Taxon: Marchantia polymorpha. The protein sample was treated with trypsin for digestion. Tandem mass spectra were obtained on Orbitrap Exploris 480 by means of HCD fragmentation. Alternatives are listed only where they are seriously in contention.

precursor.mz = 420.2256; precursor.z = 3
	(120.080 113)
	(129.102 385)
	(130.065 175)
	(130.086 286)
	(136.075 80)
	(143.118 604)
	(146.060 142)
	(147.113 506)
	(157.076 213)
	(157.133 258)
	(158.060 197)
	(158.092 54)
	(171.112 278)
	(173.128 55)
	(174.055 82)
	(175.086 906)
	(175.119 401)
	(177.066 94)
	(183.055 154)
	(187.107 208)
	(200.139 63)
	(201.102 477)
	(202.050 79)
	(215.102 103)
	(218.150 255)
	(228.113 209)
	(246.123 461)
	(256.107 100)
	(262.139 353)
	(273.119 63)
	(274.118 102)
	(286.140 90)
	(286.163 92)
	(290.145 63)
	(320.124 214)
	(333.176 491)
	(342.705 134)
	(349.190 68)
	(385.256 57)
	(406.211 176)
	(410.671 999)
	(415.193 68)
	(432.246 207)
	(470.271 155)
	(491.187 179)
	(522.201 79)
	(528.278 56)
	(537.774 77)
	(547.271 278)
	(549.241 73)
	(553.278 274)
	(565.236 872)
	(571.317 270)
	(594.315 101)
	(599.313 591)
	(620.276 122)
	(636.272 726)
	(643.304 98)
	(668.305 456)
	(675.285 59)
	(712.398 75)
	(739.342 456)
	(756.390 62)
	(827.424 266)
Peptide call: ALREELDVADK (99%)
Chemical formula: C53H91N15O20
Monoisotopic mass: 1257.6565 Da
Matched intensity: 29%
Order not shown by the fragments: R3-E4
Assignments: [(599.313, "b5"), (147.113, "y1"), (333.176, "y3"), (129.102, "y1-H2O"), (262.139, "y2"), (130.086, "y1-NH3"), (547.271, "y5"), (571.317, "a5"), (827.424, "b7"), (157.133, "a2"), (432.246, "y4"), (470.271, "b4"), (594.315, "y10 2+"), (537.774, "y9 2+"), (712.398, "b6"), (415.193, "int(REE)"), (528.278, "int(LREE)")]
Probably co-isolated: VADFGMAK (2+, m/z 419.71): b2 171.112, y2 218.150, b3 286.140, y3 349.190, y4 406.211, y5 553.278, y6 668.305, y7 739.342